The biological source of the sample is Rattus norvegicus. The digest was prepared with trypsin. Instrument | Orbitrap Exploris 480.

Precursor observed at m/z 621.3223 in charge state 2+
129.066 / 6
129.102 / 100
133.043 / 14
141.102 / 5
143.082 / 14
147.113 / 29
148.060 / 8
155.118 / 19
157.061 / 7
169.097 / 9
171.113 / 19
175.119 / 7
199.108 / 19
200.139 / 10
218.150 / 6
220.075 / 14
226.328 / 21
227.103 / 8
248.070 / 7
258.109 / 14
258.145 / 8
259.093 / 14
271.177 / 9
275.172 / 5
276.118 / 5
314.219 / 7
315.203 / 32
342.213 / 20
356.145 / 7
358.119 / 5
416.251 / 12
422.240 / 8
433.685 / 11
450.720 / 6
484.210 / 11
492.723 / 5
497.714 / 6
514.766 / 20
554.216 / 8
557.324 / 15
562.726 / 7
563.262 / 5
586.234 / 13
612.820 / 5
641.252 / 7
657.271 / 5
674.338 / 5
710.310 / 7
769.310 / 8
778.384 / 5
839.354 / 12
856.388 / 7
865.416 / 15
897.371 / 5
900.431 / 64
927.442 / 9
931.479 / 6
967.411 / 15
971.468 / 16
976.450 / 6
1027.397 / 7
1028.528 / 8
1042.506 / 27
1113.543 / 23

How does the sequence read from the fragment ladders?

Precursor at m/z 621.3223 and 2+, hence neutral mass 1240.630 Da.

The y ladder begins at 19.018 (water plus a proton) and is read from the C-terminus:
y1 147.113: +128.095 = K
y2 218.150: +71.037 = A
y3 315.203: +97.053 = P
y4 416.251: +101.048 = T
y6 674.338: +258.087 = a mass that would fit E + E
y8 900.431: +226.093 = a gap that fits E + P (order open)
y9 971.468: +71.037 = A
y10 1042.506: +71.038 = A
y11 1113.543: +71.037 = A
Last y ion to MH+: 128.09 = K

Here is the b series, read from the N-terminus and starting from a proton (1.007):
b2 200.139: +199.132 = a gap that fits A + K (order open)
b3 271.177: +71.038 = A
b4 342.213: +71.036 = A
b ion 927.442: +585.229 = a stretch of undetermined residues
Remaining mass between the last b ion and MH+ - H2O: 296.18 = a stretch of undetermined residues

Result: KAAA<226.093><258.087>TPAK, incomplete where a mass is shown.

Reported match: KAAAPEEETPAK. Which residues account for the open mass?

- PE: calculated 226.095, observed 226.093
- EE: calculated 258.085, observed 258.087
Total: 1240.630 Da calculated, 1240.630 Da from the precursor.

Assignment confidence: very strong, 99%
Interpreted peaks: y1-H2O (129.102), y1 (147.113), b2 (200.139), y2 (218.150), b3 (271.177), a4 (314.219), y3 (315.203), b4 (342.213), internal PEE (356.145), y4 (416.251), b5-NH3 (422.240), y8(2+) (450.720), internal PEEET (586.234), y6 (674.338), y8 (900.431), b9 (927.442), y9 (971.468), y10 (1042.506), y11 (1113.543)